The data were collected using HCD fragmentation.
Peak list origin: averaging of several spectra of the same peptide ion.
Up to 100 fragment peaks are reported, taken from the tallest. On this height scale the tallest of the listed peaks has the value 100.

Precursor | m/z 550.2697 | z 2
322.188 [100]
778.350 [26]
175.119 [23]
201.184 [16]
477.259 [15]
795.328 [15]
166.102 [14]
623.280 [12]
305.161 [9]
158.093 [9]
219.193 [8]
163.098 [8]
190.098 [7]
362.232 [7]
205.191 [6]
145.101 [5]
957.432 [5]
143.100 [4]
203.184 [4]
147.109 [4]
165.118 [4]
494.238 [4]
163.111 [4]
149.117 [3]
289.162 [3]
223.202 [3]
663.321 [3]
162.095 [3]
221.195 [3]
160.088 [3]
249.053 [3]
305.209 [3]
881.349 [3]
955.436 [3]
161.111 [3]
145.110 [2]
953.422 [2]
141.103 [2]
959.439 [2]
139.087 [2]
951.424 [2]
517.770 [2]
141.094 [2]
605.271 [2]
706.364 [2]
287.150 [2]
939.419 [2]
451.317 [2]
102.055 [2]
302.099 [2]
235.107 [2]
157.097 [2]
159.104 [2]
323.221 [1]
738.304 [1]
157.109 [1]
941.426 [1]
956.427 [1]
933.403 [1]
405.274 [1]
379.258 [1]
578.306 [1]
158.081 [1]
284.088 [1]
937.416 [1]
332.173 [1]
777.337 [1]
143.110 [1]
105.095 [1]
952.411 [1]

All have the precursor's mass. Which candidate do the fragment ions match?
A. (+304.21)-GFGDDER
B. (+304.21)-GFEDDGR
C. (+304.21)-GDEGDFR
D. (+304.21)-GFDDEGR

C, (+304.21)-GDEGDFR.

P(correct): 99%
What each peak is:
- 102.06: imm. E
- 157.11: y1-18
- 158.09: y1-17
- 175.12: y1
- 284.09: internal-DEG-18
- 302.10: internal-DEG
- 305.16: y2-17
- 305.21: tag ion
- 322.19: y2
- 362.23: b1
- 477.26: b2
- 494.24: y4
- 578.31: a3
- 605.27: y5-18
- 623.28: y5
- 663.32: b4
- 738.30: y6
- 778.35: b5